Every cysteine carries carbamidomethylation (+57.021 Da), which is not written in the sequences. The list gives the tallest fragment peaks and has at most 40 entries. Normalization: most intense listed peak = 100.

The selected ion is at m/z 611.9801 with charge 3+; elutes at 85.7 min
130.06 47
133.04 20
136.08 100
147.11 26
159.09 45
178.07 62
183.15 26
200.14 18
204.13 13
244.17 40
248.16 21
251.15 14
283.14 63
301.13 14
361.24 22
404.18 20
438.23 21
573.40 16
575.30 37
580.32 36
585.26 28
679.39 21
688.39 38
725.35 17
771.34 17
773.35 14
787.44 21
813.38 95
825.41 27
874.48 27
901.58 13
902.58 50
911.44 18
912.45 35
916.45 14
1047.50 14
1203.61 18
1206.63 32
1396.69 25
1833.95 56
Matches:
1. NLRDQADFSVLHYAGK (0.99)
Chemical formula: C81H124N24O25; Theoretical neutral mass: 1832.9169 Da; Precursor error: +0.8 ppm; Matched intensity: 32%; Backbone bonds with an ion: 7 of 15; Protein match: Myosin heavy chain 14 (Myh14, A0A8I6A9A3); Residues: 591-606; Organism: Rattus norvegicus; Order not fixed by the main ion series: N1-D7, V10-L11, Y13-A14
Annotation:
130.06 47 ?
133.04 20 ?
136.08 100 imm Y
147.11 26 y1
159.09 45 ?
178.07 62 ?
183.15 26 ?
200.14 18 a2
204.13 13 y2
244.17 40 ?
248.16 21 ?
251.15 14 ?
283.14 63 ?
301.13 14 ?
361.24 22 ?
404.18 20 ?
438.23 21 y4
573.40 16 ?
575.30 37 y5
580.32 36 ?
585.26 28 ?
679.39 21 ?
688.39 38 ?
725.35 17 ?
771.34 17 ?
773.35 14 ?
787.44 21 y7
813.38 95 b7
825.41 27 ?
874.48 27 y8
901.58 13 ?
902.58 50 ?
911.44 18 ?
912.45 35 ?
916.45 14 ?
1047.50 14 b9
1203.61 18 ?
1206.63 32 ?
1396.69 25 b12
1833.95 56 ?

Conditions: The biological material was derived from Rattus norvegicus. Protein digestion was performed with trypsin. Data acquired on Q Exactive.